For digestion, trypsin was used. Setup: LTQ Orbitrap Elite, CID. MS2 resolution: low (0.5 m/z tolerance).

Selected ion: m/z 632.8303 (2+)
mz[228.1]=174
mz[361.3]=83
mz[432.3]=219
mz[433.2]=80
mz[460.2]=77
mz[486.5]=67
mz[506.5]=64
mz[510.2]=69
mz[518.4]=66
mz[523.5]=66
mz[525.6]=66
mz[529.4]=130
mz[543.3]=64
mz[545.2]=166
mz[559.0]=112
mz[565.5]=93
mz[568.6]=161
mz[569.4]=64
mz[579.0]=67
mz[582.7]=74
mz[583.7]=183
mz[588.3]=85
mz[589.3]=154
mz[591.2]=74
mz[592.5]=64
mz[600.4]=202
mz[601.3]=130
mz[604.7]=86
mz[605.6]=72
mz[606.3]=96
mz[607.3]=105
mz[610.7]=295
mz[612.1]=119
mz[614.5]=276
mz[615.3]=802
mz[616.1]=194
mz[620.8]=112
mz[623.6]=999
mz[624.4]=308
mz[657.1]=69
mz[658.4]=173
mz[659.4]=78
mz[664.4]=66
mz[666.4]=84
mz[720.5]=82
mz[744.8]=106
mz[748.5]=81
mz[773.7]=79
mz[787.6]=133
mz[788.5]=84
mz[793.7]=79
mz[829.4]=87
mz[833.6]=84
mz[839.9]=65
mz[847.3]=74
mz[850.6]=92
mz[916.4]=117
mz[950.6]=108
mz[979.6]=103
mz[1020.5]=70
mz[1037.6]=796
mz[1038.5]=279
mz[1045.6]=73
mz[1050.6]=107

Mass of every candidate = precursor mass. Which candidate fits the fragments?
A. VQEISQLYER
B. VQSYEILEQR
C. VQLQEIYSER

Final answer: B, VQSYEILEQR.

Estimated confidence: 0.99
What each peak is: 228.1: b2, 432.3: y3, 433.2: y3 13C, 460.2: b4-H2O, 545.2: y4, 589.3: b5-H2O, 607.3: b5, 623.6: p-H2O++, 658.4: y5, 659.4: y5 13C, 720.5: b6, 787.6: y6, 788.5: y6 13C, 833.6: b7, 950.6: y7, 1020.5: y8-NH3, 1037.6: y8, 1038.5: y8 13C